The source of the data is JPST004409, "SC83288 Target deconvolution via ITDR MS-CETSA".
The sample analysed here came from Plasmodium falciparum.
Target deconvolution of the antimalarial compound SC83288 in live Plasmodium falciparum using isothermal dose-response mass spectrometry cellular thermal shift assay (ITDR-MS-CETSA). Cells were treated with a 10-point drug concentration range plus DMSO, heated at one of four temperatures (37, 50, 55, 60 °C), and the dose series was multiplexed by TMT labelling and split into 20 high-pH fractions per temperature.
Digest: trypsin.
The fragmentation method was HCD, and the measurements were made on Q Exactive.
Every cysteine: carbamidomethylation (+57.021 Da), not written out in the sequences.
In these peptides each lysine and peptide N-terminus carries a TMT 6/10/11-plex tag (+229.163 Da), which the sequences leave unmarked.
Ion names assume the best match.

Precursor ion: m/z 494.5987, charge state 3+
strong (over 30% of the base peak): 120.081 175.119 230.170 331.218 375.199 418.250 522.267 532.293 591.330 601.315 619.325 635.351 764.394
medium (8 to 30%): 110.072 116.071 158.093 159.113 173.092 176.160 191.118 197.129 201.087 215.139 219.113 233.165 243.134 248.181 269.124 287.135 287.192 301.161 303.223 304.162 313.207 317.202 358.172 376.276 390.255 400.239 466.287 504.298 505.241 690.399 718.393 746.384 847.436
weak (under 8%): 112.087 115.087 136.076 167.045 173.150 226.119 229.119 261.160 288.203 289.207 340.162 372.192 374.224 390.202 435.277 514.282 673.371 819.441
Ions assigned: 112.087: R-17 immonium, 120.081: F immonium, 158.093: y1-17, 173.092: internal AE-28, 175.119: y1, 191.118: internal FA-28, 201.087: internal AE, 215.139: internal EL-28, 219.113: internal FA, 229.119: internal VE, 230.170: tag ion, 233.165: internal LF-28, 243.134: internal EL, 261.160: internal LF, 287.135: y2-17, 289.207: a1, 304.162: y2, 317.202: b1, 358.172: y3-17, 372.192: internal ELF-18, 375.199: y3, 390.202: internal ELF, 390.255: a2, 400.239: b2-18, 418.250: b2, 504.298: a3, 505.241: y4-17, 514.282: b3-18, 522.267: y4, 532.293: b3, 591.330: a4, 601.315: b4-18, 619.325: b4, 635.351: y5, 690.399: a5, 718.393: b5, 746.384: y6-18, 764.394: y6, 819.441: a6, 847.436: b6
First choice: STNSVELFAER
Match probability: 99%
Modified residues: only the fixed ones
Precursor error: +1.2 ppm
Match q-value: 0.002
Protein match: 40S ribosomal protein S3 (PF3D7_1465900, Q8IKH8)
Location: 81-91
Taxon: Plasmodium falciparum